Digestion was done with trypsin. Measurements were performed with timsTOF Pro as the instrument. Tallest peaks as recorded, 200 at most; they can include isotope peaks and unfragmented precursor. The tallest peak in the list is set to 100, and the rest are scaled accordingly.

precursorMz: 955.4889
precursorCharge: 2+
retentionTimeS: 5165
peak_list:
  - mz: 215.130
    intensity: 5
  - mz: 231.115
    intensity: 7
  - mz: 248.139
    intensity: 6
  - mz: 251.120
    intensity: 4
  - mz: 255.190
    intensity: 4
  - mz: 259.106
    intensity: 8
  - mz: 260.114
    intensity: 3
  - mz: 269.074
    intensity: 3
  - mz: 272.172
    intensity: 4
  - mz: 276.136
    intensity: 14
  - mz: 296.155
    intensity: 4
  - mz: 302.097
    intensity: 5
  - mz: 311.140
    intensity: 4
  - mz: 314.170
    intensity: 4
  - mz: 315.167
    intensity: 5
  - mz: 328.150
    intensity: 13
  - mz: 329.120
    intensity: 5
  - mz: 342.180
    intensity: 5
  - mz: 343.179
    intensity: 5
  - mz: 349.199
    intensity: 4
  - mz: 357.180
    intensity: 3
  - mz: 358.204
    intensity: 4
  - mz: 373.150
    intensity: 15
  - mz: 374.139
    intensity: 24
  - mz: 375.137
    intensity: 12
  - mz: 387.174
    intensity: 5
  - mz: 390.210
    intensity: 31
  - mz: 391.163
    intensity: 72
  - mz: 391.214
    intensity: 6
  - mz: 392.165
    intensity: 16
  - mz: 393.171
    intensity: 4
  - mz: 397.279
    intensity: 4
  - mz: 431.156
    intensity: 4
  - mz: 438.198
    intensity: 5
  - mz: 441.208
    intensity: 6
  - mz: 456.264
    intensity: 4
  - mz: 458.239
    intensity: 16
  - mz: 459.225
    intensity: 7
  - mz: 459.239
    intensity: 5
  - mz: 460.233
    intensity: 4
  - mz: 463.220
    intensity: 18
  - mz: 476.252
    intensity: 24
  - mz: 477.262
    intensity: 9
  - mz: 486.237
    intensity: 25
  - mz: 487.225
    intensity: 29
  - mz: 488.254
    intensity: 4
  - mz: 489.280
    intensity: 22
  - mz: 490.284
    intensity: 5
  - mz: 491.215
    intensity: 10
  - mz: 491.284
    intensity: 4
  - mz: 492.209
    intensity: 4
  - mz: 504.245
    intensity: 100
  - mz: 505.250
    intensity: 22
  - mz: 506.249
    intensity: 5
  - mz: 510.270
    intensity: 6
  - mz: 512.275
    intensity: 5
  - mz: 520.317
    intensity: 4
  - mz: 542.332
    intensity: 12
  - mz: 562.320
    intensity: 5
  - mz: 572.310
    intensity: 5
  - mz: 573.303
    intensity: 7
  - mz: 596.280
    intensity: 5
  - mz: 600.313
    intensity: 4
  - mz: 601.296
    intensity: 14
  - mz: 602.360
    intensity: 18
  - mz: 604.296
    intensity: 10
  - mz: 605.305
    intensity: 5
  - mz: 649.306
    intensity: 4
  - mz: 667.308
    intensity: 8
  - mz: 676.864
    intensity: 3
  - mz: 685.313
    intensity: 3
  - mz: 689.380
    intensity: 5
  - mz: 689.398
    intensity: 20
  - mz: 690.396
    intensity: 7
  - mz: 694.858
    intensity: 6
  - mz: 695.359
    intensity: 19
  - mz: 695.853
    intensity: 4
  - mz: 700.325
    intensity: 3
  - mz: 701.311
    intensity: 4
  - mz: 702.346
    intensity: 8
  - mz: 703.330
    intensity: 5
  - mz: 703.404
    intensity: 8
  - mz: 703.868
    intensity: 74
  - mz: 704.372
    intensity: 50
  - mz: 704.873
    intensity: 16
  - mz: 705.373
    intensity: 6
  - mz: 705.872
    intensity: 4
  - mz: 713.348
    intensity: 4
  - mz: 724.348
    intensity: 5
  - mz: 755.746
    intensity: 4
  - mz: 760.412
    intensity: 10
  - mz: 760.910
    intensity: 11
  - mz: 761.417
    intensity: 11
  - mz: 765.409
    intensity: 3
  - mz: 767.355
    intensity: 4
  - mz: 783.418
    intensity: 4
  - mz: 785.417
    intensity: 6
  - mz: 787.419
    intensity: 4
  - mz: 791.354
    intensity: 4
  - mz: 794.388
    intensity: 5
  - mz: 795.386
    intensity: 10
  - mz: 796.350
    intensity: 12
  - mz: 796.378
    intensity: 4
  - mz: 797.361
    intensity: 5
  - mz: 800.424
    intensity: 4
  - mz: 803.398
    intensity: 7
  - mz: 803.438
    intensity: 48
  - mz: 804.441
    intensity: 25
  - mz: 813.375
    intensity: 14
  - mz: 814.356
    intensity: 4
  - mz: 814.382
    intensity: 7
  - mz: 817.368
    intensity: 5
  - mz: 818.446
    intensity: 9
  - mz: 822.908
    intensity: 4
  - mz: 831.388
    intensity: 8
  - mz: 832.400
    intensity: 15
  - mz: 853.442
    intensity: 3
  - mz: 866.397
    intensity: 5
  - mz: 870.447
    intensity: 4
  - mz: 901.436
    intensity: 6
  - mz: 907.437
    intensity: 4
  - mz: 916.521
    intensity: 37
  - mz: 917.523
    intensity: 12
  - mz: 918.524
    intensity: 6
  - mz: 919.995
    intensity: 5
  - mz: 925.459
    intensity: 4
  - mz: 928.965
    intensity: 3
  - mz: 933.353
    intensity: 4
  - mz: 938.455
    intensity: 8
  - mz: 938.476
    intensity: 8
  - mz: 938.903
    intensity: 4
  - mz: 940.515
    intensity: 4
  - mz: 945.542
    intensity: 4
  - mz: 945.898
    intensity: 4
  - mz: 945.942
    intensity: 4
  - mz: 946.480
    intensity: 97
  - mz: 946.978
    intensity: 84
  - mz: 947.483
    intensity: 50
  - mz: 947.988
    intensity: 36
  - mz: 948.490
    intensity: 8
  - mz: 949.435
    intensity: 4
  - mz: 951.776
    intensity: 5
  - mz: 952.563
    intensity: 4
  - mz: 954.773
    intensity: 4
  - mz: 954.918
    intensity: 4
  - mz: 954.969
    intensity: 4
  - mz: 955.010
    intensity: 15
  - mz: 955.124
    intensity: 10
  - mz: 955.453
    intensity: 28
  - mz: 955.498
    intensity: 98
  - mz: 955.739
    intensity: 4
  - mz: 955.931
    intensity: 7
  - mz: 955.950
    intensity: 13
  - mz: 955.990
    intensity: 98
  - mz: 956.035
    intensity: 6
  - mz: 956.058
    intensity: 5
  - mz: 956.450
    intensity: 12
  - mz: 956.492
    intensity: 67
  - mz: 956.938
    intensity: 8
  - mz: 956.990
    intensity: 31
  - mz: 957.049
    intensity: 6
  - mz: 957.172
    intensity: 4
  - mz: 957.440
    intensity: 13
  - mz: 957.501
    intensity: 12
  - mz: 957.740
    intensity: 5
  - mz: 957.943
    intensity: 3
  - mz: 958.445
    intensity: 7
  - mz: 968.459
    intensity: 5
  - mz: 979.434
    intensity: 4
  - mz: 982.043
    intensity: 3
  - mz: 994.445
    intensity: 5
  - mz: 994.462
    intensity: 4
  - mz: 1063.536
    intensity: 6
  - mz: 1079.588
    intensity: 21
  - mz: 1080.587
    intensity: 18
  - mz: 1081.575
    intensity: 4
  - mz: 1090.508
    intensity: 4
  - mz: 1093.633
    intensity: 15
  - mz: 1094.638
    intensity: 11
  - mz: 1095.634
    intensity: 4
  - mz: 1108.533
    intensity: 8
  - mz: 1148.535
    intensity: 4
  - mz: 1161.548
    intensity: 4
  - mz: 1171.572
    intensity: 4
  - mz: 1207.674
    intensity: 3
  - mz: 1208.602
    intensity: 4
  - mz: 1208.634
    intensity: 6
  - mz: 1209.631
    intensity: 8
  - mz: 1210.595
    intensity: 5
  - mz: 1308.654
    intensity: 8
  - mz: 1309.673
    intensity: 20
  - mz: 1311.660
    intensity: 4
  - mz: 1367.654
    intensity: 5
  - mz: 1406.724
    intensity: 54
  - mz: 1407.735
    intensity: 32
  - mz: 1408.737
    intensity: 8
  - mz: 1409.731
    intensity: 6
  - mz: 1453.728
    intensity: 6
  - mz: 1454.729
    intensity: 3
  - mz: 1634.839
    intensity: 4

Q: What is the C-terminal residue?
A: Arginine, written R.

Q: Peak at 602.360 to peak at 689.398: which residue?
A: The separation is 87.038, consistent with serine (S) at residue mass 87.032.

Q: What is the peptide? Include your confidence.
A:
  QFDLPTEYLNSIVTNR 0.99

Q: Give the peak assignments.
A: 390.210 -> y3; 489.280 -> y4; 602.360 -> y5; 689.398 -> y6; 803.438 -> y7; 916.521 -> y8; 1079.588 -> y9; 1208.634 -> y10; 1309.673 -> y11; 1406.724 -> y12; 703.868 -> y12++; 760.412 -> y13++; 1634.839 -> y14; 276.136 -> b2; 391.163 -> b3; 504.245 -> b4; 601.296 -> b5; 702.346 -> b6; 831.388 -> b7; 994.445 -> b8; 785.417 -> y7-H2O; 694.858 -> y12-H2O++; 695.359 -> y12-NH3++; 259.106 -> b2-NH3; 373.150 -> b3-H2O; 374.139 -> b3-NH3; 486.237 -> b4-H2O; 487.225 -> b4-NH3; 685.313 -> b6-NH3; 813.375 -> b7-H2O; 814.356 -> b7-NH3; 1090.508 -> b9-NH3; 248.139 -> a2; 476.252 -> a4; 573.303 -> a5; 803.398 -> a7; 946.480 -> parent-H2O++; 315.167 -> int. LNS; 328.150 -> int. PTE; 491.215 -> int. PTEY; 604.296 -> int. PTEYL; 391.214 -> y3 M+1; 392.165 -> b3 M+1; 393.171 -> b3 M+2; 490.284 -> y4 M+1; 505.250 -> b4 M+1; 506.249 -> b4 M+2; 605.305 -> int. PTEYL M+1; 690.396 -> y6 M+1; 704.372 -> y12++ M+1; 704.873 -> y12++ M+2; 705.373 -> y12++ M+3; 760.910 -> y13++ M+1; 761.417 -> y13++ M+2; 804.441 -> y7 M+1; 814.382 -> b7-H2O M+1; 917.523 -> y8 M+1; 918.524 -> y8 M+2; 946.978 -> parent-H2O++ M+1; 947.483 -> parent-H2O++ M+2; 947.988 -> parent-H2O++ M+3; 1080.587 -> y9 M+1; 1209.631 -> y10 M+1; 1407.735 -> y12 M+1; 1408.737 -> y12 M+2; 1409.731 -> y12 M+3

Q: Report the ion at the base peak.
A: What appears at m/z 504.245 is b4, namely the first 4 residues (QFDL), charge 1+.

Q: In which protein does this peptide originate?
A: E3 UFM1-protein ligase 1 homolog (EDS130_LOCUS8840, A0A813YBW1, Adineta ricciae), residues 146 to 161 (shared; other genes: 8).

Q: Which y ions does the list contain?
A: y3, y4, y5, y6, y7, y8, y9, y10, y11, y12, y13 and y14.